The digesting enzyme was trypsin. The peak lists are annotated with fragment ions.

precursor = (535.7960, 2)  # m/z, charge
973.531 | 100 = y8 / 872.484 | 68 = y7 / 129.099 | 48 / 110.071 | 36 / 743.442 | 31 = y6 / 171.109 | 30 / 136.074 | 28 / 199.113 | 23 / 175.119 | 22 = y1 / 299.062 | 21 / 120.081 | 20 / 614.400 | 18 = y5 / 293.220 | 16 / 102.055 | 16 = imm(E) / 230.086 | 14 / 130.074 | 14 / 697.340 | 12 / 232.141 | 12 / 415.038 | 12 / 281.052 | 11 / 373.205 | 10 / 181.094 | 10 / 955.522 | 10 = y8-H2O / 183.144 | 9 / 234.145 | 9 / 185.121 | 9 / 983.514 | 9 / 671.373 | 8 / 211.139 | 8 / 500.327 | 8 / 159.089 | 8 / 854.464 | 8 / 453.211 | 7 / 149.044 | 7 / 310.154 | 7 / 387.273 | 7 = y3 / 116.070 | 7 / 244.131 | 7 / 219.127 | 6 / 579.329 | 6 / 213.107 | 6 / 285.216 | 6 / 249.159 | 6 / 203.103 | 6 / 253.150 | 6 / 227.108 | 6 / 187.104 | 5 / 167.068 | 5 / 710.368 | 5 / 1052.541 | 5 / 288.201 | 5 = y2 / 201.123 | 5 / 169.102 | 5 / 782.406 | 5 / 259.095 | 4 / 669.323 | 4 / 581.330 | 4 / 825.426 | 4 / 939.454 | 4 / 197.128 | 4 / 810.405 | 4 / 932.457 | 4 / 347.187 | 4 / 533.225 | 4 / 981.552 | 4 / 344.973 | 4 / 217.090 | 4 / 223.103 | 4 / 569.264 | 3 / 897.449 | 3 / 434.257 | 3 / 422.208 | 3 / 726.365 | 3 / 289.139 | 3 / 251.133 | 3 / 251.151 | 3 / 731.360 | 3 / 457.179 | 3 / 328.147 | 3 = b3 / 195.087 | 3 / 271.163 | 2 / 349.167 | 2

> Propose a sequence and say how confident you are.
PTEENIVIR
Probability: 99%

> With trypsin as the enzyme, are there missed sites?
None were missed.

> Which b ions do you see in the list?
b3.

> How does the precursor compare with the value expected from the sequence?
Against the calculated m/z of 535.7957, the error is +0.6 ppm.

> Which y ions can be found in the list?
y1, y2, y3, y5, y6, y7 and y8.